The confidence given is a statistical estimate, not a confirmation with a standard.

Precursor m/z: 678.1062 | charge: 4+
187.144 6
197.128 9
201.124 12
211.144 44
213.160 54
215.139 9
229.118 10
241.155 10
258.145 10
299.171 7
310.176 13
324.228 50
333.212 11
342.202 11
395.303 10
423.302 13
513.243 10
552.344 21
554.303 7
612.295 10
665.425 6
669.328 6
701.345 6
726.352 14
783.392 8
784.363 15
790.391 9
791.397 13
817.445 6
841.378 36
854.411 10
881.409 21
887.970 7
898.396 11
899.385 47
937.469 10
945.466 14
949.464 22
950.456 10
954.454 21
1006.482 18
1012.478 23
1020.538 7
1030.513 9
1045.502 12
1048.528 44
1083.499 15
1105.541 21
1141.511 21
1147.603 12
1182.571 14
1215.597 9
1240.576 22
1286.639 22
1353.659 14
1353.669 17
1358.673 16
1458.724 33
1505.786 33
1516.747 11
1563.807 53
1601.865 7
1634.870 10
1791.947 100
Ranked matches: {"SKGEE[Carbamidomethyl]LFTGVVPILVELDGDVNGHK": "less likely, 25%", "SKGE[Carbamidomethyl]ELFTGVVPILVELDGDVNGHK": "less likely, 25%", "[Carbamidomethyl]-SKGEELFTGVVPILVELDGDVNGHK": "less likely, 10%", "SK[Carbamidomethyl]GEELFTGVVPILVELDGDVNGHK": "less likely, 10%"}
The fragments leave the site open.
Measured neutral mass: 2708.396 Da
Fragment annotation (first sequence):
- 554.303: y5
- 669.328: y6
- 701.345: b6
- 726.352: y7
- 841.378: y8
- 949.464: b8
- 954.454: y9
- 1006.482: b9
- 1083.499: y10
- 1105.541: b10
- 1182.571: y11
- 1505.786: y14

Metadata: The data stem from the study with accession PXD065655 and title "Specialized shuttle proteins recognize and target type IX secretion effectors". In terms of species, the sample is from Flavobacterium johnsoniae. The sample: strain: CJ1827 (streptomycin-resistant derivative of ATCC 17061); material: cell lysate; medium: Casitone Yeast Extract (CYE); extract: anti-GFP co-immunoprecipitation after DSSO cross-linking. Proteins were subjected to digestion with trypsin. Instrument | Q Exactive Plus. Multiply charged fragments may be listed at their singly charged m/z, since the data were charge-deconvoluted.